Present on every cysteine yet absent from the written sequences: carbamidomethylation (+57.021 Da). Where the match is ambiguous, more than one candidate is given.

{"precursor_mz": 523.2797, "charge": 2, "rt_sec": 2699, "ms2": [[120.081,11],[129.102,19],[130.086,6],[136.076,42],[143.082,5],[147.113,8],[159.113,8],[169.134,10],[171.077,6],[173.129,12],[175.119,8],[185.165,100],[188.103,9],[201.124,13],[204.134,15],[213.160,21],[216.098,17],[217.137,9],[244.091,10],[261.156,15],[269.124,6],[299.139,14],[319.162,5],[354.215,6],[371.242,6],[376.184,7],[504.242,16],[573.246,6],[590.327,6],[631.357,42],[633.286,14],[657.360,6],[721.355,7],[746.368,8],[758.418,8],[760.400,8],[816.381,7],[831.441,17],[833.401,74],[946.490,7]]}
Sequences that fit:
- VISLENENK (99%)
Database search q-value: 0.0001 | Precursor neutral mass: 1044.545 Da | Residues the ladder does not order: N6-E7
Peaks accounted for: 129.102 -> y1-H2O+, 130.086 -> y1-NH3+, 147.113 -> y1+, 173.129 -> internal IS-CO, 185.165 -> a2+, 201.124 -> internal IS, 213.160 -> b2+, 244.091 -> internal EN, 261.156 -> y2+, 504.242 -> y4+, 633.286 -> y5+, 746.368 -> y6+, 816.381 -> y7-NH3+, 833.401 -> y7+, 946.490 -> y8+
Further peaks fit a co-eluting peptide: NTAEPYPVR, 2+, precursor 523.77. Ions: 175.119 -> y1+, 216.098 -> b2+, 371.242 -> y3+, 631.357 -> y5+, 760.400 -> y6+, 831.441 -> y7+

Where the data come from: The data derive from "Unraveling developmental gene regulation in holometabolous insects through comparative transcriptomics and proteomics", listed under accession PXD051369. The analysed material came from Bombyx mori. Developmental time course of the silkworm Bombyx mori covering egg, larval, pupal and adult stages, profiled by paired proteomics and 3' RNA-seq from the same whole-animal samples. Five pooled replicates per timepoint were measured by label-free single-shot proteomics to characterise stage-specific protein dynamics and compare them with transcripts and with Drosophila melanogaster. Experimental condition: material: whole animal; time: egg, freshly laid (white); stage: egg. Protease for the digest: trypsin. Instrument: Orbitrap Exploris 480, HCD.